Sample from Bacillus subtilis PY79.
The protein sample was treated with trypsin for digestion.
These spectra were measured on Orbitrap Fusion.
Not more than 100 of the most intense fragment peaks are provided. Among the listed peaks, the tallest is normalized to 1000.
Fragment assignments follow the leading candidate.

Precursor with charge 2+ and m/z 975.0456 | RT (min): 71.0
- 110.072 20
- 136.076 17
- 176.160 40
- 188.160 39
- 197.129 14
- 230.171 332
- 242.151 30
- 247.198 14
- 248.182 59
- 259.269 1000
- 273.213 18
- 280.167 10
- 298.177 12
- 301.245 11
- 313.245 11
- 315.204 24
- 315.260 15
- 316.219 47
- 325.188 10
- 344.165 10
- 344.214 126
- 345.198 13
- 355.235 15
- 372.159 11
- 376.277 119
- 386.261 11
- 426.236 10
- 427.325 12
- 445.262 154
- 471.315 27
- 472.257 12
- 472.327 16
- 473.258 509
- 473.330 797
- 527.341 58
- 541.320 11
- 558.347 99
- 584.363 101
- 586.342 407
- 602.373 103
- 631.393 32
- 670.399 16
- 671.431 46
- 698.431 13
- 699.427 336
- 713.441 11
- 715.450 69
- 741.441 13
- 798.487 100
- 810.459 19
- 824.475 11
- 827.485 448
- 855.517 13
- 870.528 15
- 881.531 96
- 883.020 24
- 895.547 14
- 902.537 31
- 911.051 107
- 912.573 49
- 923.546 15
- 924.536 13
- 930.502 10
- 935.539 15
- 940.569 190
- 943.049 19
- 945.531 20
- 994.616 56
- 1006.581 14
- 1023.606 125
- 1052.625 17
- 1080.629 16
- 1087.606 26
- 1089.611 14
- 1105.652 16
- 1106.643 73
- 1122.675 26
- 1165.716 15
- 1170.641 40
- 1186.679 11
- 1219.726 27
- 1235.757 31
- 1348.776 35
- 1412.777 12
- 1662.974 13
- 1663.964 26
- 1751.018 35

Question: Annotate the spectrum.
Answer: {"473.330": "y2", "473.258": "b2", "827.485": "b5", "586.342": "b3", "699.427": "b4", "230.171": "intact tag", "940.569": "b6", "445.262": "a2", "344.214": "b1", "1023.606": "b7-CH4SO", "376.277": "y1", "602.373": "y3", "584.363": "y3-H2O", "558.347": "a3", "912.573": "a6", "316.219": "a1", "671.431": "a4", "1170.641": "b8-CH4SO", "242.151": "int LQ", "1087.606": "b7", "945.531": "y6-CH4SO", "810.459": "b5-NH3", "943.049": "prec-CH4SO++", "923.546": "b6-NH3", "355.235": "int ILQ", "698.431": "y4-NH3", "1412.777": "b10-CH4SO", "1186.679": "y8-CH4SO"}

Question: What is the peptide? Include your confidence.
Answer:
1. [TMT6plex]-NEILQLM[Oxidation]M[Oxidation]IEPK[TMT6plex], probability 99%